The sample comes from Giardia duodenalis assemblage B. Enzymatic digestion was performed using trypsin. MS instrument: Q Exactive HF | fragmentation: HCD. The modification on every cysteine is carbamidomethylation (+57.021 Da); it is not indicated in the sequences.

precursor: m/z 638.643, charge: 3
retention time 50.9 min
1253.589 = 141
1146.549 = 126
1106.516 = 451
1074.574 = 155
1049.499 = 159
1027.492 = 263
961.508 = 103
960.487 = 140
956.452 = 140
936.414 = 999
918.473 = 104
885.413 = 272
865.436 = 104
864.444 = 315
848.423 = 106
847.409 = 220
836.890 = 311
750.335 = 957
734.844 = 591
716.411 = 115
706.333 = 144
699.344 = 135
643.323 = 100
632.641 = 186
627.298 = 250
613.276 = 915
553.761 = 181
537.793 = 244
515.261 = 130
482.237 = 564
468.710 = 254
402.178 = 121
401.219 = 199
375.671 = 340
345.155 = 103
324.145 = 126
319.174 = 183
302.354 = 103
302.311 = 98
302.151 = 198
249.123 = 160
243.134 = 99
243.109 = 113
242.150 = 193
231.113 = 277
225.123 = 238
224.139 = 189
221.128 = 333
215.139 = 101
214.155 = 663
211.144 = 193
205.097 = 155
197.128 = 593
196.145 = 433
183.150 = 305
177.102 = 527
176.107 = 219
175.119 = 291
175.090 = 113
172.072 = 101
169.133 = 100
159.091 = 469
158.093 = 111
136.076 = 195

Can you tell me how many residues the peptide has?
Number of residues: 17.

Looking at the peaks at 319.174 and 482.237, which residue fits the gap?
Taking the difference yields 163.063, in agreement with tyrosine (Y), residue mass 163.063.

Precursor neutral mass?
The value is 1912.907 Da, the product of (m/z − 1.00728) and 3.

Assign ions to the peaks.
y1 +R (175.12) | y3 +SG (319.17) | y4 +Y (482.24) | y5 +M (613.28) | y6 +H (750.34) | y6²⁺ (375.67) | y7 +W (936.41) | y7²⁺ (468.71) | y8 +I (1049.50) | y9 +G (1106.52) | y9²⁺ (553.76) | y10 +F (1253.59) | y10²⁺ (627.30) | y12²⁺ +GT (706.33) | y13²⁺ +G (734.84) | y15²⁺ +GF (836.89) | b2 +QL (242.15) | y1-NH3 (158.09) | b2-H2O (224.14) | b2-NH3 (225.12) | b7-H2O (643.32) | b9-H2O (847.41) | b10-H2O (960.49) | a2 (214.16) | parent-H2O³⁺ (632.64) | GF-CO internal (177.10) | GF internal (205.10) | TF-CO internal (221.13) | TF-H2O internal (231.11) | TF internal (249.12) | WH internal (324.15) | Imm-Y (136.08) | Imm-W (159.09)

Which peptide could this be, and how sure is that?
QLGFGGTFGIWHMYSGR
Chance of being right: 0.99